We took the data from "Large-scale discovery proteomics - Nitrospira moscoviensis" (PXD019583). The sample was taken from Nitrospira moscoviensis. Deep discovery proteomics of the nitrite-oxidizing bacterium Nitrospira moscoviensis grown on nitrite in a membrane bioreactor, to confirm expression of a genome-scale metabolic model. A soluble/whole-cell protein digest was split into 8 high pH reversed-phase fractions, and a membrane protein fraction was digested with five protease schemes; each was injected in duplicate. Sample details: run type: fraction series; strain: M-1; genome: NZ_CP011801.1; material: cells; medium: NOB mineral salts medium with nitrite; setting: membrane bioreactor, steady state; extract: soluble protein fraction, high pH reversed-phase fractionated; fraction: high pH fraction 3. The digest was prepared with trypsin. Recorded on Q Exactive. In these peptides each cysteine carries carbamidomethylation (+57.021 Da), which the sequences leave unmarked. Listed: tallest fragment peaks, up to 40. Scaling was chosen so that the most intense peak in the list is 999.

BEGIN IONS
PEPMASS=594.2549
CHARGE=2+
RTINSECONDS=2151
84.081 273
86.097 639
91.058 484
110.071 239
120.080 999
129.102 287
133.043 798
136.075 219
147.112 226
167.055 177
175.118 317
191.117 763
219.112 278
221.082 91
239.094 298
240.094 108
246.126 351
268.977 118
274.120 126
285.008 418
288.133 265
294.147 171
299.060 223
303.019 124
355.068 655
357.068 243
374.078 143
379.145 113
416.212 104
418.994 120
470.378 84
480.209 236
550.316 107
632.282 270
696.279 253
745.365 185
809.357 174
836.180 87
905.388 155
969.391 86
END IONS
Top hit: AFCLTDGEM[+15.9949]K (99%)
Modified residues: oxidation on M9; Chemical formula: C49H78N12O18S2; Mass error: -3.9 ppm; Explained intensity: 53%; Source protein: Uncharacterized protein (NITMOv2_3785, A0A0K2GGW2); Residues: 77-86; Measured neutral mass: 1186.495 Da; Stretches of unproven order: A1-F2, T5-D6, G7-E8
Annotation:
84.081	imm(K-17)
86.097	imm(L/I)
120.080	imm(F)
129.102	y1-18
133.043	imm(C(cam))
147.112	y1
191.117	a2
219.112	b2
294.147	y2
379.145	b3
416.212	y4-64
480.209	y4
632.282	y6-64
696.279	y6
745.365	y7-64
809.357	y7
969.391	y8